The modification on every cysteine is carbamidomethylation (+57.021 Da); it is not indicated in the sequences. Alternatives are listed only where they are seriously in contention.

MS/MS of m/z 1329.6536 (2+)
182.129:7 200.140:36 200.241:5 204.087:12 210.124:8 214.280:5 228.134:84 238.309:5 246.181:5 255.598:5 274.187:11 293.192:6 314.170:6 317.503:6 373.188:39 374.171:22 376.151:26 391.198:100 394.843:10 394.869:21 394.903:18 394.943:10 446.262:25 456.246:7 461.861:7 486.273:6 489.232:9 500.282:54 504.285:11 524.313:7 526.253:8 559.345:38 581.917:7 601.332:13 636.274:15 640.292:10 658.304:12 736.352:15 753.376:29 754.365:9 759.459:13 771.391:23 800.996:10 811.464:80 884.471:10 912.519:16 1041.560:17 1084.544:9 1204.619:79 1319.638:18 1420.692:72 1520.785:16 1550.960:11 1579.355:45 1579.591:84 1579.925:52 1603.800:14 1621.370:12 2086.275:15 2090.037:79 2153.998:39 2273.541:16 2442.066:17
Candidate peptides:
* QVYIPYDLM(ox)VTDYETPITPEVR 99%
PTMs: oxidation on M9; Molecular formula: C121H184N26O39S; Calculated monoisotopic mass: 2657.2935 Da; Share of listed intensity explained: 48%; Residues whose order the peaks leave open: Q1-V2, Y6-V10, P16-T18, P19-E20, V21-R22
Fragment annotation: 200.140: a2; 210.124: b2-H2O; 228.134: b2; 274.187: y2; 373.188: b3-H2O; 374.171: b3-NH3; 376.151: internal PYD; 391.198: b3; 486.273: b4-H2O; 489.232: internal IPYD; 500.282: y4; 504.285: b4; 601.332: b5; 811.464: y7; 912.519: y8; 1041.560: y9; 1204.619: y10; 1319.638: y11; 1420.692: y12

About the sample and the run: Species: Schistosoma mansoni. Proteins were subjected to digestion with trypsin.